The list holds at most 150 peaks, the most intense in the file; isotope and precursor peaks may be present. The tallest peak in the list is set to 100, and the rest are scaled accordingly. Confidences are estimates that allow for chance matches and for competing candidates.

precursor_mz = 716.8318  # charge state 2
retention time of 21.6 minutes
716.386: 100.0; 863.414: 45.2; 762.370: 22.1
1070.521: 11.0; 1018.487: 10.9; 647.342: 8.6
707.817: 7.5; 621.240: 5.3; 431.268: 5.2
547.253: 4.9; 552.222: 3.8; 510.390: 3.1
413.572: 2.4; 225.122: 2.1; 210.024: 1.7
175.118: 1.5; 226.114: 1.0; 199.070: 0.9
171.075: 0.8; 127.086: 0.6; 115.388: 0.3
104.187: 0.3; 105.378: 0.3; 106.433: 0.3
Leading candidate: (-17.03)-QLDTETDTDKQR (high)
Elemental formula: C57H93N17O26
Error: +0.9 ppm
Explained intensity: 42%
Cleavages seen: 7 of 11
Source protein: Peptide ABC transporter, substrate-binding protein (CMN_02153, A0AAI9EJS1)
Location: 539-550
Organism: Clavibacter nebraskensis
Precursor neutral mass: 1431.649 Da
Stretches of unproven order: Q1-L2, T4-E5, T8-D9, K10-Q11
Marked peaks: y7 863.414, y6 762.370, y5 647.342, p-H2O++ 707.817, y3 431.268, y9++ 547.253, b5-H2O 552.222, b2 225.122, y1 175.118

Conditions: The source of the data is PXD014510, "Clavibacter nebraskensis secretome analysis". The analysed material came from Clavibacter nebraskensis NCPPB 2581. Sample details: material: bacterial secretome; strain: DOAB232 (weakly aggressive); medium: tomato xylem sap (non-host). Protease for the digest: trypsin. Data acquired on Q Exactive.